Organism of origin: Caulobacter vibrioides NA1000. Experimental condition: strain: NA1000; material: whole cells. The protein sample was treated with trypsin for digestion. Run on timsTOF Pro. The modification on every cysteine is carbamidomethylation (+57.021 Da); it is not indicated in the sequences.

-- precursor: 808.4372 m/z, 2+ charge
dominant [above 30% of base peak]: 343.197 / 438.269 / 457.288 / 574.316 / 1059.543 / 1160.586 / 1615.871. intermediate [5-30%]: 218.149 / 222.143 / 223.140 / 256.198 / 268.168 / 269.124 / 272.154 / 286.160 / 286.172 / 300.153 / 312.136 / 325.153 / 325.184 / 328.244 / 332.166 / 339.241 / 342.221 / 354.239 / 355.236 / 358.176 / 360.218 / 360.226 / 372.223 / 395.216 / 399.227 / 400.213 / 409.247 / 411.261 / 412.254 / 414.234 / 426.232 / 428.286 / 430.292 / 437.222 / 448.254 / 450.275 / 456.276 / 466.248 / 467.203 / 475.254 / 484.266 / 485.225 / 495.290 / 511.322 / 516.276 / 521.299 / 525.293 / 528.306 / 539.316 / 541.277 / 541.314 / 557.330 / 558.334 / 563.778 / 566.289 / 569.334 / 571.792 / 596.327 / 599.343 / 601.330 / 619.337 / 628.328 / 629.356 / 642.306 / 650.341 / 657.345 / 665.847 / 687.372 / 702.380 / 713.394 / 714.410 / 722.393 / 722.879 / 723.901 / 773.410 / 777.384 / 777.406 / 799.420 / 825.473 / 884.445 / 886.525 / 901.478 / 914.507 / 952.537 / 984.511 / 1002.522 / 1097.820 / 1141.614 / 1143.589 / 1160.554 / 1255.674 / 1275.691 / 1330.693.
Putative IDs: {"ATIGLTGTQAQVDAAAK": "75%", "ATLGLTGTQAQVDAAAK": "20%"}
Measured neutral mass: 1614.860 Da
Annotation, assuming the first:
* 218.149 = y2
* 268.168 = b3-18
* 286.172 = b3
* 325.184 = b4-18
* 343.197 = b4
* 360.226 = y4
* 428.286 = a5
* 438.269 = b5-18
* 456.276 = b5
* 475.254 = y5
* 539.316 = b6-18
* 557.330 = b6
* 571.792 = y12-18^2
* 574.316 = y6
* 628.328 = y13-18^2
* 657.345 = y14-17^2
* 665.847 = y14^2
* 702.380 = y7
* 713.394 = y15-18^2
* 722.393 = y15^2
* 773.410 = y8
* 799.420 = precursor-18^2
* 884.445 = y9-17
* 901.478 = y9
* 914.507 = b10
* 984.511 = y10-18
* 1002.522 = y10
* 1059.543 = y11
* 1141.614 = b12
* 1160.586 = y12
* 1255.674 = y13-18
* 1330.693 = y14
* 1615.871 = precursor